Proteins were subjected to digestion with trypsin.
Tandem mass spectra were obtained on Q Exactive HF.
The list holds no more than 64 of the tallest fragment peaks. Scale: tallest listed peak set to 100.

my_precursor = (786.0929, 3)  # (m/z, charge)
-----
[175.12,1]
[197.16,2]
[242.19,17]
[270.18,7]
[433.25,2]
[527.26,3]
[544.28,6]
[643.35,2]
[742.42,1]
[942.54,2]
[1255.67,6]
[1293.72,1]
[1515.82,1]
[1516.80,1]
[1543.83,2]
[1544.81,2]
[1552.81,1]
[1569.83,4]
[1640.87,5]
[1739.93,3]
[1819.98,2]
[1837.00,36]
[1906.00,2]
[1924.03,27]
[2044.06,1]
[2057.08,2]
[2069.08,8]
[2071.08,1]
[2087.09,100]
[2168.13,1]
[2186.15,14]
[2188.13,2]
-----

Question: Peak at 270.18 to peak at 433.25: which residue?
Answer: The gap comes to 163.07. The residue that fits is tyrosine (Y), residue mass 163.06.

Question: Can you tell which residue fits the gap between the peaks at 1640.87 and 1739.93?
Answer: A difference of 99.06 is observed; it matches valine (V), residue mass 99.07.

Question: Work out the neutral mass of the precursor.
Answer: 2355.257 Da, from (m/z − 1.00728) × 3.

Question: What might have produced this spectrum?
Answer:
#1 [+57.0215]-IVYSPVAGTRPSESIVVPGNTR | highly likely

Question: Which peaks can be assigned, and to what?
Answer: 2087.09 = y20, 1837.00 = y18, 1924.03 = y19, 242.19 = a2, 2186.15 = y21, 2069.08 = y20-H2O, 270.18 = b2, 1255.67 = y12, 544.28 = y5, 1640.87 = y16, 1569.83 = y15, 527.26 = y5-NH3, 1739.93 = y17, 942.54 = y9, 1906.00 = y19-H2O, 1819.98 = y18-NH3, 433.25 = b3, 643.35 = y6, 175.12 = y1, 742.42 = y7, 1552.81 = y15-NH3, 2168.13 = y21-H2O

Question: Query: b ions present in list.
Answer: b2 and b3.

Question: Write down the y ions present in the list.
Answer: y1, y5, y6, y7, y9, y12, y15, y16, y17, y18, y19, y20 and y21.